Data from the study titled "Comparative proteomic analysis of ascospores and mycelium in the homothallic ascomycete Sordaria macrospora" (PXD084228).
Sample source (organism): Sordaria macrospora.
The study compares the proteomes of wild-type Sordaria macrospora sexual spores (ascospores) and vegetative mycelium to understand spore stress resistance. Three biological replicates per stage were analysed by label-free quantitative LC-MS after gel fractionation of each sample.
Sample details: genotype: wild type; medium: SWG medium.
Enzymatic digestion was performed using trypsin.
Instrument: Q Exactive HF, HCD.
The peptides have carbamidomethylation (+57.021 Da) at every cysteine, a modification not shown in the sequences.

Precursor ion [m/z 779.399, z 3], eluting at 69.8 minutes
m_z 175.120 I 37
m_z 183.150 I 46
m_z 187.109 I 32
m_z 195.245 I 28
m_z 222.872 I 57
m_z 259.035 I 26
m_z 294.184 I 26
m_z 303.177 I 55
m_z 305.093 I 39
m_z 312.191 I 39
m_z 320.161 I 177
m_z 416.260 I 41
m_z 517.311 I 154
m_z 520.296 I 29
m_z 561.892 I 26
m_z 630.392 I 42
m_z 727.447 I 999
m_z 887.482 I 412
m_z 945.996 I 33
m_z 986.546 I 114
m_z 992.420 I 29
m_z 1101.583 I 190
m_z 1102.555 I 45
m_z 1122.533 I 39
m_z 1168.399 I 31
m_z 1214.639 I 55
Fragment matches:
- y1 +R, 175.120
- y3 +GA, 303.177
- y4 +I, 416.260
- y5 +T, 517.311
- y6 +I, 630.392
- y7 +P, 727.447
- y8 +C, 887.482
- y9 +V, 986.546
- y10 +D, 1101.583
- y11 +L, 1214.639
- b3 +GVY, 320.161
- b10, 1122.533
- b9-NH3, 992.420
- int. PIT-H2O, 294.184
- int. PIT, 312.191
Candidates, best first:
#1 GVYLNSNCTLLDVCPITIGAR | 99%
Chemical formula: C100H166N28O32S2
Calculated mass: 2335.1664 Da
Cleavages seen: 11 of 20
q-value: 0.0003
Organism: Sordaria macrospora
Precursor neutral mass: 2335.175 Da